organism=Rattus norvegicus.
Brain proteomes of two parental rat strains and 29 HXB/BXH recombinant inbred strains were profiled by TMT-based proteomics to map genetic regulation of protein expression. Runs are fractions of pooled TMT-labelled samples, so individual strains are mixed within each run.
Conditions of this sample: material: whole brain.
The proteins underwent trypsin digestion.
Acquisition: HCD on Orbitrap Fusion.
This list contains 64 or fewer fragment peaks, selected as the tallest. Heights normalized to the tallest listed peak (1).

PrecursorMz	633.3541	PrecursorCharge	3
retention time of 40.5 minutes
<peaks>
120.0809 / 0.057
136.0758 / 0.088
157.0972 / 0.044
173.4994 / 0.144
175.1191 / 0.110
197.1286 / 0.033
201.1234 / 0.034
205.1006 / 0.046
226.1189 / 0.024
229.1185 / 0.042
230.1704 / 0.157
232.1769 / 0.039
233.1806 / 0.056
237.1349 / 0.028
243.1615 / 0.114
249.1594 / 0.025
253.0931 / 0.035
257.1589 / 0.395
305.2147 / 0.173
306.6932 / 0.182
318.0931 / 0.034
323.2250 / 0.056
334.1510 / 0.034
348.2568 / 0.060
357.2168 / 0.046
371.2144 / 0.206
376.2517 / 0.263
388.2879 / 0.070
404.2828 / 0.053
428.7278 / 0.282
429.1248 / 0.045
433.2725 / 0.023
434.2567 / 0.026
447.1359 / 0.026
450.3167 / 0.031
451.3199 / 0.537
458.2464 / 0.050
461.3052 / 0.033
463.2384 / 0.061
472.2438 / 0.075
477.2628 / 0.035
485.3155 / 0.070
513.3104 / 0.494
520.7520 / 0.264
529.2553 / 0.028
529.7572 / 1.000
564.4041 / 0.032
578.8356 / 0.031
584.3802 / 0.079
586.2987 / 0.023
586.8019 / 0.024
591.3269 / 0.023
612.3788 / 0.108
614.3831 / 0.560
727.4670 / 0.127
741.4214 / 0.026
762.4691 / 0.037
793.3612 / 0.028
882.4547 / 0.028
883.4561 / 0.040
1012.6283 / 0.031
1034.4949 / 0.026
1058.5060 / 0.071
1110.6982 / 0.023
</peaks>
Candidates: {"(+304.21)-AHVEDSDLIYK(+304.21)": "very high, 99%"}
PTMs: a TMTpro tag on the N-terminus and a TMTpro tag on K11 | Chemical formula: C73[13C]14H138N16[15N]4O26 | Calculated monoisotopic mass: 1897.0442 Da | Mass error: -2.0 ppm | Bonds covered: 10 of 10 | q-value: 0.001 | Source protein: Volume-regulated anion channel subunit LRRC8D (Lrrc8d, Q5U308) | Organism: Rattus norvegicus | Measured neutral mass: 1897.040 Da | Residues whose order the peaks leave open: none
Ions assigned: 451.3199 -> y1 | 614.3831 -> y2 | 727.4670 -> y3 | 376.2517 -> b1 | 513.3104 -> b2 | 257.1589 -> b2(2+) | 612.3788 -> b3 | 306.6932 -> b3(2+) | 741.4214 -> b4 | 371.2144 -> b4(2+) | 428.7278 -> b5(2+) | 472.2438 -> b6(2+) | 1058.5060 -> b7 | 529.7572 -> b7(2+) | 586.2987 -> b8(2+) | 463.2384 -> b6-H2O(2+) | 520.7520 -> b7-H2O(2+) | 348.2568 -> a1 | 485.3155 -> a2 | 584.3802 -> a3 | 201.1234 -> int. VE-CO | 229.1185 -> int. VE | 237.1349 -> int. HV | 318.0931 -> int. DSD | 447.1359 -> int. EDSD | 136.0758 -> Imm-Y | 305.2147 -> cleaved tag | 586.8019 -> b8(2+) 13C